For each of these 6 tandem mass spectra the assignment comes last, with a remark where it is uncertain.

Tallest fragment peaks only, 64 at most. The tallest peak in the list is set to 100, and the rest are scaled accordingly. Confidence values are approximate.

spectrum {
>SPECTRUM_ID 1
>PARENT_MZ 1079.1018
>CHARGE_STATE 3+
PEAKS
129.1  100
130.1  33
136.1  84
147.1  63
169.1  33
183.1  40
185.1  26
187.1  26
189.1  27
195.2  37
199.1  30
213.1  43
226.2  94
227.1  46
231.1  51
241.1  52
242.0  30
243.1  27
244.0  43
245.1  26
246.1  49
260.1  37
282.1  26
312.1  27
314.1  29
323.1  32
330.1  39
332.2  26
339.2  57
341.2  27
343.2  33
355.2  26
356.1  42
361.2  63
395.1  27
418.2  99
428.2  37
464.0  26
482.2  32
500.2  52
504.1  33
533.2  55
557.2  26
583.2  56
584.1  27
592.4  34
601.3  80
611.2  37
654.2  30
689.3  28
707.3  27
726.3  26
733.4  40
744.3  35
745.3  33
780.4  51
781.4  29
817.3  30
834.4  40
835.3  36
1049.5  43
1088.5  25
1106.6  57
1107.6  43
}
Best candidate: unknown

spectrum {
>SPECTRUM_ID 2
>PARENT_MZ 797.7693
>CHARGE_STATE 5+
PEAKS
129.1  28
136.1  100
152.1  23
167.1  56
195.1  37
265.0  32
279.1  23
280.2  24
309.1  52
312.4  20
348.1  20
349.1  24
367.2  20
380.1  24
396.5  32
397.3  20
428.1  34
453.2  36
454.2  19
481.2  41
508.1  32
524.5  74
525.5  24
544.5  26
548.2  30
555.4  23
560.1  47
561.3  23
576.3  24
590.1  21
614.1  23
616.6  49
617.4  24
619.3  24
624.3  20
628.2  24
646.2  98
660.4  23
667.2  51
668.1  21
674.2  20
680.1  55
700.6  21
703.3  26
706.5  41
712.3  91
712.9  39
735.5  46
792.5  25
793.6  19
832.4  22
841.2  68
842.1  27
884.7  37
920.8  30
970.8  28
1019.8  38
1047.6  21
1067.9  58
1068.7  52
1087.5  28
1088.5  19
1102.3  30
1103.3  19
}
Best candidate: IAKT[Phospho]PS[Phospho]PPEEPS[Phospho]PLPS[Phospho]PTASPNHTLAPASPAPVRPR 65% or IAKT[Phospho]PS[Phospho]PPEEPS[Phospho]PLPSPTAS[Phospho]PNHTLAPASPAPVRPR 5% or IAKT[Phospho]PS[Phospho]PPEEPS[Phospho]PLPSPT[Phospho]ASPNHTLAPASPAPVRPR 5% or IAKT[Phospho]PS[Phospho]PPEEPSPLPS[Phospho]PTAS[Phospho]PNHTLAPASPAPVRPR 5% or anything else 20%
Positional isomers that this scan does not fully resolve.
From protein: Amphiphysin (Amph, Q7TQF7); Position in protein: 257-292
Fragment matches for the first candidate: 348.1 y6++, 428.1 y3 or b7++, 524.5 y10++, 560.1 y11++, 616.6 y12++, 624.3 y5, 660.4 b6-H3PO4, 680.1 y20+++, 735.5 y21+++ or y14++, 792.5 y7, 841.2 y16++, 884.7 y17++, 970.8 y19++, 1047.6 y10, 1102.3 y22-H3PO4++ or y21++

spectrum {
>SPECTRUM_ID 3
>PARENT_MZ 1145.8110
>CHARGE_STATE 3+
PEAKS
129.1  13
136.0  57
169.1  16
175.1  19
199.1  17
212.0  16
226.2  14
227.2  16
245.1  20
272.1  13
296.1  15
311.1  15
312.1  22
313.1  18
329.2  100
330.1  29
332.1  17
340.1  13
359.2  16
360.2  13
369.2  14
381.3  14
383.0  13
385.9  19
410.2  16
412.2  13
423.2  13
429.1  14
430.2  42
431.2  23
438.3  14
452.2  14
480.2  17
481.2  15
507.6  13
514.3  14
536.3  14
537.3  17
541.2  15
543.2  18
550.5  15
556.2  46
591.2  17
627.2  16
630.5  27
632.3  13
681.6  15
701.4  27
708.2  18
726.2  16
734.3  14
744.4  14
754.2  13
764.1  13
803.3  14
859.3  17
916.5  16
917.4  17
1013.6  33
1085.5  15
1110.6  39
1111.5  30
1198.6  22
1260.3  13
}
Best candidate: unassigned

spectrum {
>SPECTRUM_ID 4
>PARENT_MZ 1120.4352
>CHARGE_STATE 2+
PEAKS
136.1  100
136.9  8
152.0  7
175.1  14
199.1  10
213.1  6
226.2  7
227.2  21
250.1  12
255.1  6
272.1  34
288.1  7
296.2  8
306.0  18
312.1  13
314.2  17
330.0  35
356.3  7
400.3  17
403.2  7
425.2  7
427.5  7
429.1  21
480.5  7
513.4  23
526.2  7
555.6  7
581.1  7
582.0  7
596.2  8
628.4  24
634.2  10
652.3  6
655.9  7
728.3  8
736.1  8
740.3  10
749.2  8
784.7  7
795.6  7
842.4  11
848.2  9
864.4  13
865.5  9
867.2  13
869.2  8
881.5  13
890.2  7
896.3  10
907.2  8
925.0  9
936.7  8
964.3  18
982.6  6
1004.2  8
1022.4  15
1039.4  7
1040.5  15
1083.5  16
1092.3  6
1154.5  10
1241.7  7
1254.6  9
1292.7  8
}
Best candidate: ESPESDTGSATTS[Phospho]S[Phospho]DDIKPR 10% or ESPESDTGSAT[Phospho]TSS[Phospho]DDIKPR 10% or ES[Phospho]PESDTGSATTSS[Phospho]DDIKPR 5% or ESPESDTGSATT[Phospho]SS[Phospho]DDIKPR 5% or anything else 70%
Positional isomers that this scan does not fully resolve.
Fragment matches for the first candidate: 175.1 y1, 199.1 b2-H2O, 255.1 y2-NH3, 272.1 y2, 296.2 b3-H2O, 314.2 b3, 400.3 y3, 425.2 b4-H2O, 513.4 y4, 628.4 y5, 728.3 b7-H2O, 964.3 y17++

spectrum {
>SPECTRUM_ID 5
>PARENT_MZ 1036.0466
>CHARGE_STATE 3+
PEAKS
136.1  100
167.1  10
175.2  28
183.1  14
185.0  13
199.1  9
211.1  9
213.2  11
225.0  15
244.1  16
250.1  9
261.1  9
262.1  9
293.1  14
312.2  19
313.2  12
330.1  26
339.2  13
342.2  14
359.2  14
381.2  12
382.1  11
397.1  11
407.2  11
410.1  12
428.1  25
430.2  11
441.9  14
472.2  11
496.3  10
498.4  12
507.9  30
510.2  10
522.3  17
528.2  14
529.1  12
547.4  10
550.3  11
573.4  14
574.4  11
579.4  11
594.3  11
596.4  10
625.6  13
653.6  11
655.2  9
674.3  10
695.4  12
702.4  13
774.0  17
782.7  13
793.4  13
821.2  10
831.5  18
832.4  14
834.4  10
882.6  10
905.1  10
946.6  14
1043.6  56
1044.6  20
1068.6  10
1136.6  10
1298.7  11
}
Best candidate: unidentified

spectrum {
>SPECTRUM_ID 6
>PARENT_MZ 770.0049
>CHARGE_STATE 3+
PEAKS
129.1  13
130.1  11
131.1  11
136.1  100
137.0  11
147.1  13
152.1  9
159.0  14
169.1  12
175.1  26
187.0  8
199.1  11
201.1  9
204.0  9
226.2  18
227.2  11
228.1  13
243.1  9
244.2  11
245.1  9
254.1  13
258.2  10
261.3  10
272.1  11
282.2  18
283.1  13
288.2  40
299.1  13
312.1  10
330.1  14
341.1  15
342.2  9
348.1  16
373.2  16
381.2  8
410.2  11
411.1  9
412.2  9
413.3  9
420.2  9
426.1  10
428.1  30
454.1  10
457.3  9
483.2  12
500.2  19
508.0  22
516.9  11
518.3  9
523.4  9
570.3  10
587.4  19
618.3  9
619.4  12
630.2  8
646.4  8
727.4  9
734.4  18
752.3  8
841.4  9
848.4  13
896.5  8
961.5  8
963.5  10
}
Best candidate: SASAISSDSISTS[Phospho]ADNFSPDLR 25% or SASAISSDSIS[Phospho]TSADNFSPDLR 25% or SASAISSDSIST[Phospho]SADNFSPDLR 20% or SASAISSDS[Phospho]ISTSADNFSPDLR 5% or anything else 25%
Positional isomers that this scan does not fully resolve.
From protein: Phosphatidylinositol-3,5-bisphosphate 3-phosphatase MTMR2 (Mtmr2, Q9Z2D1); Position in protein: 41-62
Fragment matches for the first candidate: 159.0 b2, 175.1 y1, 228.1 b3-H2O, 288.2 y2, 299.1 b4-H2O, 500.2 y4, 587.4 y5, 734.4 y6, 848.4 y7, 896.5 y16++, 963.5 y8

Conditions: Sample origin: Mus musculus. Measured on Orbitrap Fusion Lumos. Fragment tolerance: 0.5 m/z.